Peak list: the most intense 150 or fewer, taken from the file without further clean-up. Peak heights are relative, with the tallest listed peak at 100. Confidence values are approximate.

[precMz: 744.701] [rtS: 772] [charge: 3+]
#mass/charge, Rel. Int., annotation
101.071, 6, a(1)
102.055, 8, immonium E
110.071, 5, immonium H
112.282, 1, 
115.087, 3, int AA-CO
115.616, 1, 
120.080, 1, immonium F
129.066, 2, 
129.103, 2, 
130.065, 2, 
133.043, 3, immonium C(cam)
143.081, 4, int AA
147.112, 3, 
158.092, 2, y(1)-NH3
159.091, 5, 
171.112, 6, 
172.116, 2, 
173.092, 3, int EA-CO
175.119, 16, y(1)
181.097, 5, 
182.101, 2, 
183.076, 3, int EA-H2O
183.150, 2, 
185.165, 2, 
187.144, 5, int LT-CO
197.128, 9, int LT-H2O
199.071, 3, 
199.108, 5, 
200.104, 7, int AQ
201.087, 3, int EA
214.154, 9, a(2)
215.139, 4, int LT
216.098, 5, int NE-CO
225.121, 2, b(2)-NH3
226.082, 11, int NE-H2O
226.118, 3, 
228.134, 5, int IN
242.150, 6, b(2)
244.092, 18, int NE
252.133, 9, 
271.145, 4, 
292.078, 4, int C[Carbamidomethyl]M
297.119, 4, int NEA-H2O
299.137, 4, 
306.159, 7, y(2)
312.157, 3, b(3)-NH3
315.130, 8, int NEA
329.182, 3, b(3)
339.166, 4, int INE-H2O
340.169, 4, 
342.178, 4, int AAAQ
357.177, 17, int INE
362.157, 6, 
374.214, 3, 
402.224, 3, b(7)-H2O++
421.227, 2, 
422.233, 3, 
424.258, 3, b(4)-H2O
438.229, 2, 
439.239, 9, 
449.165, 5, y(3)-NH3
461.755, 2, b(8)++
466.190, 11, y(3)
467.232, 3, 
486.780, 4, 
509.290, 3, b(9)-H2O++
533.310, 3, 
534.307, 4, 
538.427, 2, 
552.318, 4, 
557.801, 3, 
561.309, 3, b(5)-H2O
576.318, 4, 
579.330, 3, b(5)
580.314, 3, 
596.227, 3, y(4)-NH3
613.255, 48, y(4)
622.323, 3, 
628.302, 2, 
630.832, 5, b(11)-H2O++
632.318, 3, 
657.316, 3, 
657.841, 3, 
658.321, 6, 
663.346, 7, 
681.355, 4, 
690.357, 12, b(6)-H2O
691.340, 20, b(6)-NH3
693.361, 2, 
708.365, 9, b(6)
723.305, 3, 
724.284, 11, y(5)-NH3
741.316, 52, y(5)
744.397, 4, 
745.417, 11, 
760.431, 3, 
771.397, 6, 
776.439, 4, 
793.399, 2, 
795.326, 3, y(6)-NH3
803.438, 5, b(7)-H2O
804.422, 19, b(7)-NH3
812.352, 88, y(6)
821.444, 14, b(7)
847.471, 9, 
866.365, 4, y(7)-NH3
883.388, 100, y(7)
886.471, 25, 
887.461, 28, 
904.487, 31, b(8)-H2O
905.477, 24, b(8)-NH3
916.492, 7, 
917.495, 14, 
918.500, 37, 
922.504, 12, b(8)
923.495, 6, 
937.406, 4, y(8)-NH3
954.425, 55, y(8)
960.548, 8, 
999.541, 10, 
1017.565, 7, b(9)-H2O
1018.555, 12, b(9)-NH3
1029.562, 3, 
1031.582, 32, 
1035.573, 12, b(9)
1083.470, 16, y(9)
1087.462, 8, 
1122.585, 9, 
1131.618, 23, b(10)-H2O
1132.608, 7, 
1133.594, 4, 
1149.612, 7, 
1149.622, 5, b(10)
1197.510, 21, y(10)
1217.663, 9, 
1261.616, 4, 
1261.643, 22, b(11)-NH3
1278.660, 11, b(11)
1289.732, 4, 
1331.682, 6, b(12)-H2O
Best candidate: QLSLHELTINEAAAQFC[Carbamidomethyl]MR
ID confidence: 99%
Alternatives: n/a
Mods: carbamidomethylation on C17
Molecular formula: C95H154N28O30S2
Monoisotopic mass: 2231.0827 Da
Explained intensity: 68%
Cleavages seen: 16 of 18
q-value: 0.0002

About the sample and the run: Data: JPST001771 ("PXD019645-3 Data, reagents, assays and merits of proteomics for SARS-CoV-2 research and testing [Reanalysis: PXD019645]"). Sample conditions: material: cells. Peptides were generated by digestion with trypsin. Data acquired on Orbitrap Fusion Lumos.